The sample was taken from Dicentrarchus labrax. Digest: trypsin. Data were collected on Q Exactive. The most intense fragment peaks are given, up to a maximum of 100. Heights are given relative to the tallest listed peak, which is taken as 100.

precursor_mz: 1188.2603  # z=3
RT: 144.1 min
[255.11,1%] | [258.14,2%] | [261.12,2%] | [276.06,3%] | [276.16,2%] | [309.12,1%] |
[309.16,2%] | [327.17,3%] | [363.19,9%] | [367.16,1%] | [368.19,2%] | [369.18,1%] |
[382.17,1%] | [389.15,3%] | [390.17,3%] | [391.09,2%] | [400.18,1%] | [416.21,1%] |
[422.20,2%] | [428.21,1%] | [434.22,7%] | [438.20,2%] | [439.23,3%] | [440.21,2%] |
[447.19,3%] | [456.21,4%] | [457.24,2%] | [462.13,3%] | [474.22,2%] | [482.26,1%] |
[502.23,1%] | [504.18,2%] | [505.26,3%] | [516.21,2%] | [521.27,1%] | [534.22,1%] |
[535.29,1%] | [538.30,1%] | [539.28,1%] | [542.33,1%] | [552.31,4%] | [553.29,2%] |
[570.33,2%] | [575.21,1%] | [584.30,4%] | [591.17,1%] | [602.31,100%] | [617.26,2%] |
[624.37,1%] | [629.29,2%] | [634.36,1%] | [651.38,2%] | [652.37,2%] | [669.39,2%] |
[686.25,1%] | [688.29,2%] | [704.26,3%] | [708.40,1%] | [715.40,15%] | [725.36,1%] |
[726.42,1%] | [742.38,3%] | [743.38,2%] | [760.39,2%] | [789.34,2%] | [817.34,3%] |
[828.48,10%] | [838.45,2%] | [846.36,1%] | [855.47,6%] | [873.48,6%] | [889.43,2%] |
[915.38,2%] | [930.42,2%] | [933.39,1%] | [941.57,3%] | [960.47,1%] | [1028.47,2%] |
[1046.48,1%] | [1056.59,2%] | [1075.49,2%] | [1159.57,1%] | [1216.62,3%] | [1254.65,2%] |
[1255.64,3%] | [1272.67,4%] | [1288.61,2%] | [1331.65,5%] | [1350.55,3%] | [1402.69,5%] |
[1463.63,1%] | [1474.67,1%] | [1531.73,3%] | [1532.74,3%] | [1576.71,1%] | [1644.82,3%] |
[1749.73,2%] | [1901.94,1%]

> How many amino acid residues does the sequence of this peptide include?
It has 34 residues.

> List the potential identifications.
{"LANGTIVGFPNSTPYEGSILEADC(cam)DILIPAASEK": "99%"}

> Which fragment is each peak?
m/z 276.16: y2
m/z 363.19: y3
m/z 434.22: y4
m/z 505.26: y5
m/z 602.31: y6
m/z 715.40: y7
m/z 828.48: y8
m/z 941.57: y9
m/z 1056.59: y10
m/z 1216.62: y11
m/z 1331.65: y12
m/z 1402.69: y13
m/z 1531.73: y14
m/z 1644.82: y15
m/z 1901.94: y18
m/z 457.24: b5
m/z 570.33: b6
m/z 669.39: b7
m/z 726.42: b8
m/z 873.48: b9
m/z 1272.67: b13
m/z 258.14: y2-H2O
m/z 416.21: y4-H2O
m/z 584.30: y6-H2O
m/z 1288.61: y24-NH3 2+
m/z 439.23: b5-H2O
m/z 440.21: b5-NH3
m/z 552.31: b6-H2O
m/z 553.29: b6-NH3
m/z 651.38: b7-H2O
m/z 652.37: b7-NH3
m/z 708.40: b8-H2O
m/z 855.47: b9-H2O
m/z 1254.65: b13-H2O
m/z 1255.64: b13-NH3
m/z 542.33: a6
m/z 261.12: internal PY
m/z 276.06: internal DC(cam)
m/z 327.17: internal PAAS
m/z 389.15: internal C(cam)DI
m/z 390.17: internal PYE
m/z 391.09: internal DC(cam)D
m/z 400.18: internal PNST
m/z 447.19: internal PYEG
m/z 456.21: internal PAASE
m/z 462.13: internal ADC(cam)D
m/z 502.23: internal C(cam)DIL
m/z 504.18: internal DC(cam)DI
m/z 534.22: internal PYEGS
m/z 1532.74: y14 M+1